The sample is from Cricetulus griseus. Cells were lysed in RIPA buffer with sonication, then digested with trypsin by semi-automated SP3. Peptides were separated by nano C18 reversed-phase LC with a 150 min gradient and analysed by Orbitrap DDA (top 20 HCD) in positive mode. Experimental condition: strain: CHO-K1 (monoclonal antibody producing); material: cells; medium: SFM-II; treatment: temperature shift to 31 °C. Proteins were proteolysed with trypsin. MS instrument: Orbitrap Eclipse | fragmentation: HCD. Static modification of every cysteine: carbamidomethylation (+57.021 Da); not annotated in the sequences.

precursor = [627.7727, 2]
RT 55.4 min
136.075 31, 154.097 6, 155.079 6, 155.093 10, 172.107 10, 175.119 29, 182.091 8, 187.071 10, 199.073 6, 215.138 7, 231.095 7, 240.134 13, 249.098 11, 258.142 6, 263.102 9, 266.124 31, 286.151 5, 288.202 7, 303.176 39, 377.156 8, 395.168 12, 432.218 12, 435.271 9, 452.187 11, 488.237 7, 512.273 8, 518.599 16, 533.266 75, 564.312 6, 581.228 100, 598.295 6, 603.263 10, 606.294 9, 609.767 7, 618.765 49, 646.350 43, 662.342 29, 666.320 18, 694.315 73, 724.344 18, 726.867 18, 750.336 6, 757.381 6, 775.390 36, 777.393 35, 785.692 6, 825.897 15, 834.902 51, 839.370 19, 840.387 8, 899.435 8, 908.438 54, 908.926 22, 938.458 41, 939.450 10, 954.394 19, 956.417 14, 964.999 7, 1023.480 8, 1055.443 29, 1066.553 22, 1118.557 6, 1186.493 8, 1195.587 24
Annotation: 175.119 y1 +R, 288.202 y2 +L, 435.271 y3 +F, 564.312 y4 +E, 724.344 y5 +C, 839.370 y6 +D, 954.394 y7 +D, 1055.443 y8 +T, 182.091 b2-18, 172.107 a2, 618.765 p-18^2
Leading candidate: QATDDCEFLR (prob. 99%)
Monoisotopic mass: 1253.5347 Da | Intensity explained: 16% | Bonds covered: 8 of 9 | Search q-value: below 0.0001
Another precursor seems to contribute: HQEGEIFDTEKEKYEITEQR (4+), giving 266.124 b2, 303.176 y2, 395.168 b3, 432.218 y3, 452.187 b4, 533.266 y4, 581.228 b5, 646.350 y5, 694.315 b6, 775.390 y6, 938.458 y7, 1066.553 y8, 1186.493 b10, 1195.587 y9